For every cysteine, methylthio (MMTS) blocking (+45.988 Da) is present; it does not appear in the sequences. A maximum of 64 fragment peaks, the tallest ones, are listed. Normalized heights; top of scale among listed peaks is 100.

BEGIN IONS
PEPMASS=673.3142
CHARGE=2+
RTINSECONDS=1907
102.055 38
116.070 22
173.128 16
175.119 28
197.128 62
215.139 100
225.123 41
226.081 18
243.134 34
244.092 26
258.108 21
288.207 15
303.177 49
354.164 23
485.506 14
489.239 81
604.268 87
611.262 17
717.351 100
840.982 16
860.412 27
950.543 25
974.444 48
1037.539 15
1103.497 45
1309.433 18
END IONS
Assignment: ELENE(me)LDGEQR, probability 90%
Modified residues: methylation on E5
Theoretical neutral mass: 1344.6157 Da
Explained intensity: 79%
Cleavages seen: 8 of 10
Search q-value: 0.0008
Source protein: Myosin heavy chain, muscle-like (LOC103512418, A0A3Q0IZQ4)
Protein positions: 1088-1098
Observed mass: 1344.614 Da
Order not fixed by the main ion series: E1-L2, G8-E9
Peaks accounted for: y1 (175.119), y2 (303.177), y4 (489.239), y5 (604.268), y6 (717.351), y7 (860.412), y8 (974.444), y9 (1103.497), b2 (243.134), b2-H2O (225.123), b3-H2O (354.164), b5-H2O (611.262), a1 (102.055), a2 (215.139), int EN-H2O (226.081), int EN (244.092), int NE(me) (258.108)

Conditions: Organism(s): Diaphorina citri. The protease here was trypsin. The spectra were recorded on Q Exactive.